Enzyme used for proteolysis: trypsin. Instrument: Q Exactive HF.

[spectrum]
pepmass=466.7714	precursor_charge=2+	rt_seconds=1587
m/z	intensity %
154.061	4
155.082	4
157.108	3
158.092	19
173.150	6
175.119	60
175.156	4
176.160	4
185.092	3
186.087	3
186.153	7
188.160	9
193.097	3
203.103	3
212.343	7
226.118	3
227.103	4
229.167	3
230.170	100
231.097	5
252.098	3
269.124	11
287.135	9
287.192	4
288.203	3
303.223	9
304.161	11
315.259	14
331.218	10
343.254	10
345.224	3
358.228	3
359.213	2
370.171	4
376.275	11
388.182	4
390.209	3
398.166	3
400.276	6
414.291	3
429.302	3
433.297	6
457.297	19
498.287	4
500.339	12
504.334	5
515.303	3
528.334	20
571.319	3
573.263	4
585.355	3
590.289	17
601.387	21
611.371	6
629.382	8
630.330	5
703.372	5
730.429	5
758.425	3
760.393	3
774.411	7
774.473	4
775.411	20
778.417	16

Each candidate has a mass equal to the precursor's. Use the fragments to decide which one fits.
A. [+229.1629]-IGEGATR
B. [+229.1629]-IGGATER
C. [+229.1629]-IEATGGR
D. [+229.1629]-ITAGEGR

Candidate B. In terms of matched b and y ions, the counts are 5 for A, 9 for B, 5 for C and 4 for D.

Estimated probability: 99%
What each peak is:
175.119 y1
304.161 y2
590.289 y6
343.254 b1
400.276 b2
457.297 b3
528.334 b4
629.382 b5
758.425 b6
157.108 y1-H2O
158.092 y1-NH3
287.135 y2-NH3
388.182 y3-NH3
573.263 y6-NH3
611.371 b5-H2O
315.259 a1
429.302 a3
500.339 a4
601.387 a5
730.429 a6
186.087 internal-GGA
230.170 whole tag